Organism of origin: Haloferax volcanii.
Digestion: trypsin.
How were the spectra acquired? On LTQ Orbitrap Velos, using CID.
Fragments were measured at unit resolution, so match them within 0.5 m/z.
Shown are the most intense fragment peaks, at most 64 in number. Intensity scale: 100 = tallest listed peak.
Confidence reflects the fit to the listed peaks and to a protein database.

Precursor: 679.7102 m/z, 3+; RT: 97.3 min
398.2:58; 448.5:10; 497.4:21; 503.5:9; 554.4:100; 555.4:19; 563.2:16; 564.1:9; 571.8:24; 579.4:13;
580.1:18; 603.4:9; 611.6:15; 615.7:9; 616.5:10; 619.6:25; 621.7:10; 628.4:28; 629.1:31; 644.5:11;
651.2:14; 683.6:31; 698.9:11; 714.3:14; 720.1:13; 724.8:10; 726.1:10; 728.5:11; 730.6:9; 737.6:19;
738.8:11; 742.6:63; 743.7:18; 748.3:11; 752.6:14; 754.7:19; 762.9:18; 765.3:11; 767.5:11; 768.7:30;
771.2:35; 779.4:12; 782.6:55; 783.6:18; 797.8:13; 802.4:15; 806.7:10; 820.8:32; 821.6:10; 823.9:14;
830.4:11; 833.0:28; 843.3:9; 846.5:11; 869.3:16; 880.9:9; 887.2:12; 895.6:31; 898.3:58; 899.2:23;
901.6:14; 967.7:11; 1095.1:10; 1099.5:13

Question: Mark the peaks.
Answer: y4 = 398.2, y5 +V = 497.4, y6 +G = 554.4, y7 +E = 683.6, y8 +V = 782.6, y9 +L = 895.6, y9++ = 448.5, y15++ = 768.7, y17++ +MQ = 898.3, b7 = 830.4, b8 +A = 901.6, b10++ +LQ = 571.8, b11++ +L = 628.4, b13++ +VE = 742.6, b14++ +G = 771.2, b15++ +V = 820.8, b16++ +P = 869.3, y6 isotope = 555.4, y8 isotope = 783.6

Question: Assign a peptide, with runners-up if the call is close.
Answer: NQMQSLKALQLVEGVPGPK [almost certain, 99%]

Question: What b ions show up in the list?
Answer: b7, b8, b10, b11, b13, b14, b15 and b16.

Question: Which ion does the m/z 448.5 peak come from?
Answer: Ion y9++ is the peak at m/z 448.5: the last 9 residues (LVEGVPGPK), charge 2+.

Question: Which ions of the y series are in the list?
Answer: y4, y5, y6, y7, y8, y9, y15 and y17.